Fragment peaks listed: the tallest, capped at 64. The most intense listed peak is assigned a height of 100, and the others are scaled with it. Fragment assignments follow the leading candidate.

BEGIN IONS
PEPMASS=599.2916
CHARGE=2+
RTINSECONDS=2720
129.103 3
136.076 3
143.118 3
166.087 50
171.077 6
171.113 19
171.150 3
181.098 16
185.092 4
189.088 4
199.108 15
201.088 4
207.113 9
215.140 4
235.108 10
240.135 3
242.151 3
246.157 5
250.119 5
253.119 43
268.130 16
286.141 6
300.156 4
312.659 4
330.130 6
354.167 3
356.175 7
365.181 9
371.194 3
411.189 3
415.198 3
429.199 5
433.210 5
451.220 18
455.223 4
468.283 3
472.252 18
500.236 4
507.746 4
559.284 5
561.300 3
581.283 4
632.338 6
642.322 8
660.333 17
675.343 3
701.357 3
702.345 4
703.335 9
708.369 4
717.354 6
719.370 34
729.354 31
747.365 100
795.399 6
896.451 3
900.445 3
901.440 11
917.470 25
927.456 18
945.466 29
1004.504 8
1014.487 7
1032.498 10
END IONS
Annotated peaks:
b2	201.088
y2	246.157
y5	561.300
y6	708.369
y7	795.399
y8	896.451
Hits: {"EATTSFTVDAR": 0.90}
Modified residues: none | Error: +1.1 ppm | Explained intensity: 3% | Bond coverage: 6 of 10 | Protein's organism: Danio rerio | Order not shown by the fragments: E1-A2, T7-D9, A10-R11

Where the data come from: The sample originates from Danio rerio. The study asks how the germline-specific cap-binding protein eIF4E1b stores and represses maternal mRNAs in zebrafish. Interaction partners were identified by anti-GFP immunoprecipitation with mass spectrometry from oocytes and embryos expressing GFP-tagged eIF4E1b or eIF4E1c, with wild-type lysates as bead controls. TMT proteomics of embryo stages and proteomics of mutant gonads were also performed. Proteins were digested with trypsin. The peptide ions were fragmented by HCD.